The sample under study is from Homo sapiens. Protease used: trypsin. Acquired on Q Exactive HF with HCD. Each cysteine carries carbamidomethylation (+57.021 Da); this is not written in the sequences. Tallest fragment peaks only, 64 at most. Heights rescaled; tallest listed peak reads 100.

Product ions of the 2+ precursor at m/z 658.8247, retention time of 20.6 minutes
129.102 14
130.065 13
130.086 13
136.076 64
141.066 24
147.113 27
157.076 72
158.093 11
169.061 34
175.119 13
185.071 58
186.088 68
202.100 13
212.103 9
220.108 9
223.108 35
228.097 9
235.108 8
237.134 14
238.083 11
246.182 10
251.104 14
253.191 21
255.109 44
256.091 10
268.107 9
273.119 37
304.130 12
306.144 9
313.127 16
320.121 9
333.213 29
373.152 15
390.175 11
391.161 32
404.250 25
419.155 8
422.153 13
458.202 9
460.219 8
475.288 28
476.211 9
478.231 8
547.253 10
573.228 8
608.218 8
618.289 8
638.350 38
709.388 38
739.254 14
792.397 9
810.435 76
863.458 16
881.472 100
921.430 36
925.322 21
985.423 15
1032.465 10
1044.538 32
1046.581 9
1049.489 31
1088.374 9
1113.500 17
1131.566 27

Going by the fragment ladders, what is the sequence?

Precursor m/z 658.8247 at 2+ works out to 1315.635 Da neutral mass.

y ions: C-terminus first, starting mass water plus a proton (19.018):
y1 147.113: +128.095 = K
y2 246.182: +99.069 = V
y3 333.213: +87.031 = S
y4 404.250: +71.037 = A
y5 475.288: +71.038 = A
y6 638.350: +163.062 = Y
y7 709.388: +71.038 = A
y8 810.435: +101.047 = T
y9 881.472: +71.037 = A
y10 1044.538: +163.066 = Y
y11 1131.566: +87.028 = S
Whole peptide (MH+) minus the last y ion: 185.08 = a gap (could be A + N, or G + Q, in either order)

b series (read from the N-terminus; start 1.007, a proton):
b2 186.088: +185.081 = a gap (could be A + N, or G + Q, in either order)
b3 273.119: +87.031 = S

Result: [185.081]SYATAYAASVK, incomplete where a mass is shown.

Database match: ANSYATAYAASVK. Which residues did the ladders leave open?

185.081: AN, 185.080 by calculation
Whole peptide: calculated 1315.641 Da, measured 1315.635.

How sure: 0.99
Identified fragments:
y1+: 147.113
y2+: 246.182
y3+: 333.213
y4+: 404.250
y5+: 475.288
y6+: 638.350
y7+: 709.388
y8+: 810.435
y9+: 881.472
y10+: 1044.538
y11+: 1131.566
b2+: 186.088
b3+: 273.119
y1-H2O+: 129.102
y1-NH3+: 130.086
y9-H2O+: 863.458
b2-NH3+: 169.061
b3-H2O+: 255.109
b3-NH3+: 256.091
b4-NH3+: 419.155
a2+: 158.093
int SY-CO: 223.108
int YA: 235.108
int SY: 251.104
int AYA: 306.144
immonium Y: 136.076